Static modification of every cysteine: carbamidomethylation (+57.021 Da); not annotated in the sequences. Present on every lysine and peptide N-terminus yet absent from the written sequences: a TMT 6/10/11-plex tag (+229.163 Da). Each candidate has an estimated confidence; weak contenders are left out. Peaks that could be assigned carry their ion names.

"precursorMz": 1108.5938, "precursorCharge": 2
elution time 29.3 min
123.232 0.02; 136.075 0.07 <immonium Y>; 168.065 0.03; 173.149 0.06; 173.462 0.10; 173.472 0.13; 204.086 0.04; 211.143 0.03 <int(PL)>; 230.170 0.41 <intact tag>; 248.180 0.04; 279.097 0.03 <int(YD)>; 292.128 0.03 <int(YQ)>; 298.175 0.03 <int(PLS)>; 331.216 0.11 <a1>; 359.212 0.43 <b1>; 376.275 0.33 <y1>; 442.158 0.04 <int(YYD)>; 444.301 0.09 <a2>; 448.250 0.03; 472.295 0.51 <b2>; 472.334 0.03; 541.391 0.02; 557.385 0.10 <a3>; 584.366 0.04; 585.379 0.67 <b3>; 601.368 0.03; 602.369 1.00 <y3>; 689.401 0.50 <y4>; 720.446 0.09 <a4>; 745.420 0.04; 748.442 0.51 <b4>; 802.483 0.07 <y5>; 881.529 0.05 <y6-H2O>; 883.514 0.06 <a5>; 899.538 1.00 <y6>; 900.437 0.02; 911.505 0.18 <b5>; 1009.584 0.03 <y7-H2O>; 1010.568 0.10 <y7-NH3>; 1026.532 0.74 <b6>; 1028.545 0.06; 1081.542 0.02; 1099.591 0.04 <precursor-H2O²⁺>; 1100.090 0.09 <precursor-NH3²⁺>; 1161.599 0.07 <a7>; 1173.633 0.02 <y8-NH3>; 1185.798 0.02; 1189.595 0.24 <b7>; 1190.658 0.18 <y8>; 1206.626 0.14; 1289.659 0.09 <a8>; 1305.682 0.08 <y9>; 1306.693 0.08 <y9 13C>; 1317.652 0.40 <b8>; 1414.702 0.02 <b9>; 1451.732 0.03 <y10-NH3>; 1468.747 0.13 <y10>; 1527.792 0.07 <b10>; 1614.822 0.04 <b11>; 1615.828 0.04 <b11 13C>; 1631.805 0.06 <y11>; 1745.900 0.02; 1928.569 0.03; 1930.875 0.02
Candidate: ELLYYDYQPLSPEK (near certain, 99%)
Modifications: only the fixed ones | Error: -4.0 ppm | Matched intensity: 90% | Bond coverage: 12 of 13 | Protein: Formate dehydrogenase (FDH, G0SGU4) | Location: 191-204 | Neutral mass: 2215.173 Da

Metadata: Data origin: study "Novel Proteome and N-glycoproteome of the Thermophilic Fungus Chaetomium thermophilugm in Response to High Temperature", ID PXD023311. Biological source: Thermochaetoides thermophila. Proteins were cut into peptides with trypsin. MS2 spectra: HCD, acquired on Q Exactive Plus.